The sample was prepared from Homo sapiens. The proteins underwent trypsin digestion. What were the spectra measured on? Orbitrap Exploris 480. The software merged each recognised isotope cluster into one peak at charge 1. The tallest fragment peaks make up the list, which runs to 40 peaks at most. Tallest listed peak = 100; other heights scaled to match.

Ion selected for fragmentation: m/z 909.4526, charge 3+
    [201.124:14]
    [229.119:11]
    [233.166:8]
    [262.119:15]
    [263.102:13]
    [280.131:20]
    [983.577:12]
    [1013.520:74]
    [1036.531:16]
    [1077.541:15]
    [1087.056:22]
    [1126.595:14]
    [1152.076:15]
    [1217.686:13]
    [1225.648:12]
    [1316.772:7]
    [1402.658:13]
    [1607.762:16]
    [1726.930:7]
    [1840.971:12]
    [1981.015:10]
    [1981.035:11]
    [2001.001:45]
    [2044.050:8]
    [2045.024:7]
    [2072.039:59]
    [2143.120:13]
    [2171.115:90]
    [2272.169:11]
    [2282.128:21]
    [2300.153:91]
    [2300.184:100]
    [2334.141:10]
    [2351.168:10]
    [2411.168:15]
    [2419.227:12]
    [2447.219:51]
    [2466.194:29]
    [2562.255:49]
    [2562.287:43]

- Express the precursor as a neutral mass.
  Neutral mass: 2725.336 Da; formula: (m/z − 1.00728) × 3.

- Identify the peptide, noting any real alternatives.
  EVLAGRPLFPHVLC[Carbamidomethyl]HNC[Carbamidomethyl]AVEFNF
Confidence: 99%
Next best: none close

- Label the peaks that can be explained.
  201.124 [a2] | 229.119 [b2] | 262.119 [y2-H2O] | 263.102 [y2-NH3] | 280.131 [y2] | 983.577 [b9] | 1036.531 [b18++] | 1077.541 [b19-NH3++] | 1217.686 [b11] | 1726.930 [b15] | 1840.971 [b16] | 2001.001 [b17] | 2044.050 [a18] | 2072.039 [b18] | 2143.120 [a19] | 2171.115 [b19] | 2272.169 [a20] | 2282.128 [b20-H2O] | 2300.153 [b20] | 2419.227 [a21] | 2447.219 [b21]